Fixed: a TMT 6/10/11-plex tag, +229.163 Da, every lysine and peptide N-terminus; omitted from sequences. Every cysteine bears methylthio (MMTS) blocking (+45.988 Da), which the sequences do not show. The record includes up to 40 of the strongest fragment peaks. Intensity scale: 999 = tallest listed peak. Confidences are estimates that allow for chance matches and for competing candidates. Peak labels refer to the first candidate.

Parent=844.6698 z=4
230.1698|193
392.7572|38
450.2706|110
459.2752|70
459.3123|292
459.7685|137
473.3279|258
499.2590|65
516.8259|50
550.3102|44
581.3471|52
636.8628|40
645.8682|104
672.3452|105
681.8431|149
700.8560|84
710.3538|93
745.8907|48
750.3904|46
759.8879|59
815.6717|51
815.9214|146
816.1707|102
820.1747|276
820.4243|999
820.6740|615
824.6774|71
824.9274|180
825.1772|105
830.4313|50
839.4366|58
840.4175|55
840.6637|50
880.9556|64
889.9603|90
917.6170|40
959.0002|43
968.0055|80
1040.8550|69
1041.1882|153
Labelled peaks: 473.3279 = y(2) +PK | 917.6170 = y(4) +SK | 459.3123 = y(4)(2+) | 516.8259 = y(5)(2+) +D | 581.3471 = y(6)(2+) +E | 645.8682 = y(7)(2+) +E | 839.4366 = y(11)(2+) | 889.9603 = y(12)(2+) +T | 968.0055 = y(14)(2+) +GV | 499.2590 = b(4)(2+) | 636.8628 = y(7)-H2O(2+) | 830.4313 = y(11)-H2O(2+) | 880.9556 = y(12)-H2O(2+) | 959.0002 = y(14)-H2O(2+) | 392.7572 = b(3)-H3PO4(2+) | 450.2706 = b(4)-H3PO4(2+) | 550.3102 = b(6)-H3PO4(2+) | 672.3452 = b(8)-H3PO4(2+) | 700.8560 = b(9)-H3PO4(2+) | 750.3904 = b(10)-H3PO4(2+) | 820.1747 = precursor-H3PO4(4+) | 840.4175 = precursor-NH3(4+) | 230.1698 = intact tag | 820.4243 = precursor-H3PO4(4+)+i | 820.6740 = precursor-H3PO4(4+)+2i | 840.6637 = precursor-NH3(4+)+i
Possible identities:
1) QKS[+79.9663]DAEEDGVTGSQDEEDSKPK, probability 99%
Elemental formula: C126[13C]16H232N31[15N]4O56P
Calculated monoisotopic mass: 3374.6538 Da
Error: -1.1 ppm
Matched intensity: 73%
Protein match: Calnexin (Canx, P35564)
Residues: 551-572
Taxon: Mus musculus
Measured neutral mass: 3374.650 Da

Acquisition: The sample material stems from Mus musculus. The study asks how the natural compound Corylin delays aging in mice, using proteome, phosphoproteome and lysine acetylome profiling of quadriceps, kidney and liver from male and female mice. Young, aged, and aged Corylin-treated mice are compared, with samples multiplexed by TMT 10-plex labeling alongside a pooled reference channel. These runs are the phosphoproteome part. Sample conditions: strain: C57BL/6J; material: quadriceps muscle; extract: TiO2 phosphopeptide enrichment (acetyl-lysine flow-through); sex: female; mixed groups: young, aged, aged + Corylin, pooled reference. Peptides were produced with trypsin as the protease. The experiment used Orbitrap Fusion Lumos as its mass spectrometer.